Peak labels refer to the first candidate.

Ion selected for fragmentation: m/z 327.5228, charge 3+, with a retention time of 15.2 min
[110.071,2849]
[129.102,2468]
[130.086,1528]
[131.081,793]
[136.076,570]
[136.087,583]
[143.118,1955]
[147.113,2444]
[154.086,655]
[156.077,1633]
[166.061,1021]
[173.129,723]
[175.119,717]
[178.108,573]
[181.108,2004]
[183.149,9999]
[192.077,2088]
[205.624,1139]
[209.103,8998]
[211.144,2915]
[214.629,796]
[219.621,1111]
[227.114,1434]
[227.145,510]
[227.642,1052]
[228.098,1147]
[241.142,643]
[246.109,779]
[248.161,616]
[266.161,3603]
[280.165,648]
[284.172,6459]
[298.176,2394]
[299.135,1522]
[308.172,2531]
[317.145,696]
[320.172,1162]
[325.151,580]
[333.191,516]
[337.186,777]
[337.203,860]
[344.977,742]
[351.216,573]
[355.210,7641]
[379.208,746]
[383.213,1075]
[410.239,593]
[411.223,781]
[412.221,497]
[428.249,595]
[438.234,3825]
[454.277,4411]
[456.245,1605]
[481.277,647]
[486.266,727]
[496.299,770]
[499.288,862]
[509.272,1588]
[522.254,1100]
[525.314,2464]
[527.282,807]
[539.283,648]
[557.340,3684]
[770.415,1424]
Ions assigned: y1 +K 147.113 | y2 +H 284.172 | y3 +A 355.210 | y3^2+ 178.108 | y4 +V 454.277 | y4^2+ 227.642 | y5 +A 525.314 | y8 +SGT 770.415 | b2 +PI 211.144 | b3 +S 298.176 | b5 +GT 456.245 | b6 +A 527.282 | y1-H2O 129.102 | y1-NH3 130.086 | y2-H2O 266.161 | y7-H2O^2+ 333.191 | b3-H2O 280.165 | b4-H2O 337.186 | b5-H2O 438.234 | b6-H2O 509.272 | a2 183.149 | a5 428.249 | a6 499.288 | internal AH-CO 181.108 | internal AH 209.103 | internal SGT-H2O 228.098 | internal SGT 246.109 | internal VAH 308.172 | internal SGTA 317.145 | internal AVAH 379.208 | immonium H 110.071
First choice: PISGTAVAHK
Assignment confidence: almost certain, 99%
Theoretical neutral mass: 979.5451 Da | Matched intensity: 71% | Bond coverage: 7 of 9 | From protein: SPARC-related modular calcium-binding protein 2 (SMOC2, Q9H3U7) | Organism: Homo sapiens

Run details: The sample was taken from Homo sapiens. Experimental condition: clinical group: histologically normal; time: adult; material: pancreas; extract: basic reversed-phase peptide fractionation; method: basic reversed-phase fractionation, LTQ Orbitrap Elite; fraction: 03. Digestion protease: trypsin. Ion dissociation was performed by HCD.